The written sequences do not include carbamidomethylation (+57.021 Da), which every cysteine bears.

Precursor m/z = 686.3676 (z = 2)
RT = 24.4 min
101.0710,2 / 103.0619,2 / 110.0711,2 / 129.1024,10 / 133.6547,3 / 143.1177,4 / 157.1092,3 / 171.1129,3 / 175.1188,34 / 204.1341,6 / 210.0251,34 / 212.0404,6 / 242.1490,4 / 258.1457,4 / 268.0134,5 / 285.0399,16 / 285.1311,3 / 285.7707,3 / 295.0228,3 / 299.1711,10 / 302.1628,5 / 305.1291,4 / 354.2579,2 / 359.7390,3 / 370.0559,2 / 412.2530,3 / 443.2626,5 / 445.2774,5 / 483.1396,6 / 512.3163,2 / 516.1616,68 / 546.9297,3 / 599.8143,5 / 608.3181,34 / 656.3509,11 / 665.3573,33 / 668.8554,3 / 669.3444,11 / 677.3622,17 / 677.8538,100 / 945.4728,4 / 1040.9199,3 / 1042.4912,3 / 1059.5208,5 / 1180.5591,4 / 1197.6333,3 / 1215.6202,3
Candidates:
1. RRNPAGSVVMER (90%)
Modified residues: none
Theoretical neutral mass: 1370.7201 Da
Matched intensity: 42%
Bonds covered: 4 of 11
Source protein: Pyridoxal kinase (PDXK, O00764)
Protein's organism: Homo sapiens
Explained peaks: 175.1188 = y1; 945.4728 = y9; 1059.5208 = y10; 1215.6202 = y11; 608.3181 = y11(2+); 1197.6333 = b11; 157.1092 = y1-H2O; 1042.4912 = y10-NH3; 599.8143 = y11-NH3(2+); 677.3622 = parent-H2O(2+); 677.8538 = parent-NH3(2+)

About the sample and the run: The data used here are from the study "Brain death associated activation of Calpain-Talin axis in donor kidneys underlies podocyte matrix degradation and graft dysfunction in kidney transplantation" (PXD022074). Sample organism: Homo sapiens. Conditions of this sample: run type: fraction series; material: kidney cortex biopsy, pooled; fraction: gel slice 16. Peptides were generated by digestion with trypsin. The experiment used Q Exactive HF as its mass spectrometer.